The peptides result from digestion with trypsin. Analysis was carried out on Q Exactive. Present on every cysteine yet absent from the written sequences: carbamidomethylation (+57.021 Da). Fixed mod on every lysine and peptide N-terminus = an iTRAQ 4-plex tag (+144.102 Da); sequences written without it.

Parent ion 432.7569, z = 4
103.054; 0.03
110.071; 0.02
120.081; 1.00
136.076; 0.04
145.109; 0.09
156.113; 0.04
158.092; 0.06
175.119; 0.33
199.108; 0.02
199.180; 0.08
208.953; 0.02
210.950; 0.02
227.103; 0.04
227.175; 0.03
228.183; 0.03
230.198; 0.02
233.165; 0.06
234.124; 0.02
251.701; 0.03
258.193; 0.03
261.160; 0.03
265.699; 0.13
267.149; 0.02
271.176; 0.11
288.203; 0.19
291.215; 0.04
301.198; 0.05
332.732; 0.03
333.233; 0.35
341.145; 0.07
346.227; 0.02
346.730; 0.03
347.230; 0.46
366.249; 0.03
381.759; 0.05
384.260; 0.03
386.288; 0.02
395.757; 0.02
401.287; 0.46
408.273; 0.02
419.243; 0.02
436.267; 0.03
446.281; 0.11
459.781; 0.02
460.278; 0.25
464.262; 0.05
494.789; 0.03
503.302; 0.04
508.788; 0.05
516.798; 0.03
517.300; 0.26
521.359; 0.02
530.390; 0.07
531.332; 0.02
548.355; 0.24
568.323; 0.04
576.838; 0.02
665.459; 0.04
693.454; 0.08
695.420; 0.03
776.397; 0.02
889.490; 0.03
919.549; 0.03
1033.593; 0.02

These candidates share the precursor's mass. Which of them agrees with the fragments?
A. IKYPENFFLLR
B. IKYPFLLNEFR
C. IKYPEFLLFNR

Best fit: A
The matched b and y ions number 15 for A, 7 for B and 9 for C.

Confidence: very strong, 99%
Peak assignments:
* 120.081 = immonium F
* 347.230 = b3(2+)
* 401.287 = y3
* 175.119 = y1
* 517.300 = b6(2+)
* 460.278 = b5(2+)
* 548.355 = y4
* 288.203 = y2
* 265.699 = b2(2+)
* 271.176 = y2-17
* 145.109 = intact tag
* 693.454 = b3
* 199.180 = int. LL-28
* 341.145 = int. PEN
* 530.390 = b2
* 158.092 = y1-17
* 233.165 = int. FL-28
* 508.788 = b6-17(2+)
* 227.103 = int. PE
* 136.076 = immonium Y
* 665.459 = a3
* 261.160 = int. FL
* 695.420 = y5
* 258.193 = b1
* 436.267 = int. KY
* 227.175 = int. LL
* 919.549 = b5
* 384.260 = y3-17
* 1033.593 = b6
* 531.332 = y4-17
* 199.108 = int. PE-28
* 395.757 = b4(2+)
* 230.198 = a1
* 408.273 = int. KY-28